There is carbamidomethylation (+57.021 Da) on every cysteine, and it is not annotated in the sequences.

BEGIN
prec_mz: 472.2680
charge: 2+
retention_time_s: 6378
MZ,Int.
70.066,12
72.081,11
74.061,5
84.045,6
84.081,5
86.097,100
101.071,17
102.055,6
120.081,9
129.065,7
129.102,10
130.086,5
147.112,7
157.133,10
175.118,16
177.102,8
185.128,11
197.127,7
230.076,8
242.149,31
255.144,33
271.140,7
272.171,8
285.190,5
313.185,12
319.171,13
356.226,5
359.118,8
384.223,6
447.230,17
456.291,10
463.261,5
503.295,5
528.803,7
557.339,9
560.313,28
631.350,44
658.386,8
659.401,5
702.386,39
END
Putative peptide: GALAALQGSR, near certain, 99%
Modifications: none; Chemical formula: C39H70N14O13; Bonds covered: 7 of 9; Observed mass: 942.521 Da; Residues whose order the peaks leave open: G1-A2, G8-S9
Annotation:
y1+: 175.118
y3+: 319.171
y4+: 447.230
y5+: 560.313
y6+: 631.350
y7+: 702.386
b2+: 129.065
b3+: 242.149
b4+: 313.185
b5+: 384.223
a2+: 101.071
a4+: 285.190
a5+: 356.226
prec-H2O++: 463.261
int(AL-CO): 157.133
int(AL): 185.128
immonium Q-NH3: 84.045
immonium L/I: 86.097

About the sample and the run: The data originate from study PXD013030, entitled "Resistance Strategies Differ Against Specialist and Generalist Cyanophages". Experimental condition: organism: Synechococcus; treatment: cyanophage infection. Protein cleavage by trypsin. Instrument = Q Exactive; fragmentation = HCD.